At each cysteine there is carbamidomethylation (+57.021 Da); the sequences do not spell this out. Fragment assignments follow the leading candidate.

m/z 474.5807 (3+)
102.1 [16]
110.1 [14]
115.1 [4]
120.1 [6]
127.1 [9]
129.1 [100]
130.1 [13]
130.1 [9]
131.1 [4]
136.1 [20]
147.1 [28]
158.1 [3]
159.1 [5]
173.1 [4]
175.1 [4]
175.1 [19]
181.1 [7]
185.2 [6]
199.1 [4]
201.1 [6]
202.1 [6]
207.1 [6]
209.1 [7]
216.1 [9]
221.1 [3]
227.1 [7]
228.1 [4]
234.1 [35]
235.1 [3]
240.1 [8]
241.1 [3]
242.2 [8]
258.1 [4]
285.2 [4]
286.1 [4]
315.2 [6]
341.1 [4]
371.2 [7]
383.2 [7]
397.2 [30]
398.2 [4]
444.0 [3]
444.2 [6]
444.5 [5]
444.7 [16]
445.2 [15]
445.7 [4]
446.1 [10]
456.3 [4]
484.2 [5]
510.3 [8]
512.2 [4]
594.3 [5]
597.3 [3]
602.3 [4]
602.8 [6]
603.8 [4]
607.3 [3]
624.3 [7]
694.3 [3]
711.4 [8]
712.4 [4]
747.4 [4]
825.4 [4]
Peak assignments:
110.1 immonium H
129.1 y1-H2O
147.1 y1
397.2 y3
398.2 y3 iso1
484.2 y4
694.3 y6
Top hit: [Acetyl]-LSY[Phospho]KNLPSHLK
Certainty: 0.75
Other candidates: [Acetyl]-LS[Phospho]YKNLPSHLK [0.15]; [Acetyl]-LSYKNLPS[Phospho]HLK [0.05]
Precursor neutral mass: 1420.720 Da

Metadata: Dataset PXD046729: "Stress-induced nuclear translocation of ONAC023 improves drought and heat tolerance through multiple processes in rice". Sample: Oryza sativa. Sample conditions: strain: Zhonghua 11 (japonica); material: seedlings; extract: anti-FLAG immunoprecipitation, in-gel trypsin digest. The data come from LTQ Orbitrap Velos. MS2 resolution: low (0.5 m/z tolerance).